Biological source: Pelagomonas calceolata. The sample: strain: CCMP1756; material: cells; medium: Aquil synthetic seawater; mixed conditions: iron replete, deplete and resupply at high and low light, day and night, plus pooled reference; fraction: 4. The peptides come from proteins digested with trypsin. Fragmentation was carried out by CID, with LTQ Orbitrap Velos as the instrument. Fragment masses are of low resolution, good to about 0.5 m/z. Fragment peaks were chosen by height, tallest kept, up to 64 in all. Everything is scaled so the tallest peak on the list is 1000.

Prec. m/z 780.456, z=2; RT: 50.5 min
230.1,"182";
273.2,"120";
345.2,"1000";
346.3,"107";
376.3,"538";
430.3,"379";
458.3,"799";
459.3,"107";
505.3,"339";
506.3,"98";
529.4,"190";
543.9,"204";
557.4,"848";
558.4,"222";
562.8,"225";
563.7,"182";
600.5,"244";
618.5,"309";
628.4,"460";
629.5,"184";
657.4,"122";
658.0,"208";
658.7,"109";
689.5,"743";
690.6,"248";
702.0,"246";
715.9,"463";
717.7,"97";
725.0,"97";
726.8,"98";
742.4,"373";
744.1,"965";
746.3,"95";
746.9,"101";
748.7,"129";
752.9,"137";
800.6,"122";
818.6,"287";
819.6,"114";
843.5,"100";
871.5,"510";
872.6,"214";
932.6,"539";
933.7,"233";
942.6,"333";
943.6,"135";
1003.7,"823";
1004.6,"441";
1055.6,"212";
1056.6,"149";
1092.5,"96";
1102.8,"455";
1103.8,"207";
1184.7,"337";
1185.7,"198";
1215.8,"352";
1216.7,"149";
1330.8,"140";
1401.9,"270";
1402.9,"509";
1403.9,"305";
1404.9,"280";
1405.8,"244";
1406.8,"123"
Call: [TMT6plex]-DIVANEALEK[TMT6plex]
P(correct): 99%
Modifications: a TMT 6/10/11-plex tag on the N-terminus and a TMT 6/10/11-plex tag on K10; Formula: C63[13C]8H120N14[15N]2O22; Calculated monoisotopic mass: 1558.8972 Da; Cleavages seen: 9 of 9; From protein: GTP cyclohydrolase II (PECAL_6P18110, A0A8J2T0R7); Position in protein: 489-498; Protein's organism: Pelagomonas calceolata; Measured neutral mass: 1558.897 Da; Stretches of unproven order: none
Assigned peaks: 345.2 [b1], 376.3 [y1], 430.3 [a2], 458.3 [b2], 459.3 [b2 M+1], 505.3 [y2], 506.3 [y2 M+1], 529.4 [a3], 557.4 [b3], 558.4 [b3 M+1], 600.5 [a4 or y3-H2O], 618.5 [y3], 628.4 [b4], 629.5 [b4 M+1], 689.5 [y4], 690.6 [y4 M+1], 742.4 [b5], 818.6 [y5], 819.6 [y5 M+1], 843.5 [a6], 871.5 [b6], 872.6 [b6 M+1], 932.6 [y6], 933.7 [y6 M+1], 942.6 [b7], 943.6 [b7 M+1], 1003.7 [y7], 1004.6 [y7 M+1], 1055.6 [b8], 1056.6 [b8 M+1], 1102.8 [y8], 1103.8 [y8 M+1], 1184.7 [b9], 1185.7 [b9 M+1], 1215.8 [y9], 1216.7 [y9 M+1]